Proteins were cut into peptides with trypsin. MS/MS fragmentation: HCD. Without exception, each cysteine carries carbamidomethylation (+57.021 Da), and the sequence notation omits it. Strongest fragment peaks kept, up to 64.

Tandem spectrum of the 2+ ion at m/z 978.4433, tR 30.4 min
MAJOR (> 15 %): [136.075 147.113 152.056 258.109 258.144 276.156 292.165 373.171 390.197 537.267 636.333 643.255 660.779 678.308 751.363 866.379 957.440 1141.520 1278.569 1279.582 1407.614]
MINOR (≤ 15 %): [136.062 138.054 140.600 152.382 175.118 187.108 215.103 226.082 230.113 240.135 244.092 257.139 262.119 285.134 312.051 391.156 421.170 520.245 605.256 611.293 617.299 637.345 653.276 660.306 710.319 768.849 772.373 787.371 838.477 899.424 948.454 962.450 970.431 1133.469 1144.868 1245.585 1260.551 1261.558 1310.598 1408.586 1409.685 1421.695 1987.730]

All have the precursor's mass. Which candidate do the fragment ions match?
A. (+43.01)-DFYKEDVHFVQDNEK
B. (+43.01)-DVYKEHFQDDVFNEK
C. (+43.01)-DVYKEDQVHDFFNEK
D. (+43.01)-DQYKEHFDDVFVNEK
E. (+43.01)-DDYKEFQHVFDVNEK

Answer: B

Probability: 99%
Ions assigned:
258.109  b2
136.075  immonium Y
390.197  y3
258.144  y2-H2O
292.165  int(YK)
537.267  y4
276.156  y2
1279.582  y10 isotope
373.171  y3-NH3
1141.520  y9
147.113  y1
636.333  y5
660.779  b10++
1407.614  y11
1278.569  y10
751.363  y6
866.379  y7
678.308  b5
1261.558  y10-NH3
520.245  y4-NH3
421.170  b3
285.134  int(HF)
899.424  y14++
710.319  b11++
962.450  b7
230.113  a2
244.092  int(QD)
187.108  int(DV-CO)
660.306  b5-H2O
1260.551  y10-H2O
262.119  int(FN)
215.103  int(DV)
257.139  int(HF-CO)